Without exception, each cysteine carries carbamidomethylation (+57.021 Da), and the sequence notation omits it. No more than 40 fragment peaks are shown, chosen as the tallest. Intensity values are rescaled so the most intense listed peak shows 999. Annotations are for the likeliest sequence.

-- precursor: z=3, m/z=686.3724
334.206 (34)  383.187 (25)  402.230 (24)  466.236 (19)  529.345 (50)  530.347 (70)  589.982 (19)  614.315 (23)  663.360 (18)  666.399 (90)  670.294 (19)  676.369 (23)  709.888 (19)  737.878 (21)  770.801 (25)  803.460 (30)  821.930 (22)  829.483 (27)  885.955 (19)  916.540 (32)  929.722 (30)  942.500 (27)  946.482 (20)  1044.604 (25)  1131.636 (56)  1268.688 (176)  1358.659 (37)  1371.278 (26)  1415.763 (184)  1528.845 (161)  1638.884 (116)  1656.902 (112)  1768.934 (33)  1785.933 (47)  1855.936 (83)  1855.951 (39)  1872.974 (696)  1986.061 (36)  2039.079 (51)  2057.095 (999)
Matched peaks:
* 529.35 = y4
* 666.40 = y5
* 803.46 = y6
* 402.23 = y6(2+)
* 916.54 = y7
* 1044.60 = y8
* 1131.64 = y9
* 1268.69 = y10
* 1415.76 = y11
* 1528.85 = y12
* 1656.90 = y13
* 1785.93 = y14
* 1872.97 = y15
* 1986.06 = y16
* 1638.88 = y13-H2O
* 1768.93 = y14-NH3
* 1855.95 = y15-NH3
* 383.19 = b4-H2O
* 2057.10 = precursor
* 466.24 = internal HSQI
Call: AISEQLFHSQIHHLQIR
How sure: secure, 99%
Theoretical neutral mass: 2056.0966 Da; Precursor error: -0.6 ppm; Intensity explained: 83%; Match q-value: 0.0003; From protein: UDP-N-acetylglucosamine transferase subunit ALG13 (Alg13, Q9D8C3); Position in protein: 240-256; Neutral mass: 2056.095 Da; Residues the ladder does not order: L14-R17

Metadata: Organism(s): Mus musculus. The sample: treatment: proximity-dependent biotinylation of Lima1 interactors; extract: anti-biotin antibody enrichment of biotinylated peptides. Digestion was done with trypsin. Which instrument? timsTOF Pro. These are deconvoluted peaks, so an ion of higher charge, the precursor included, can appear at its 1+ m/z.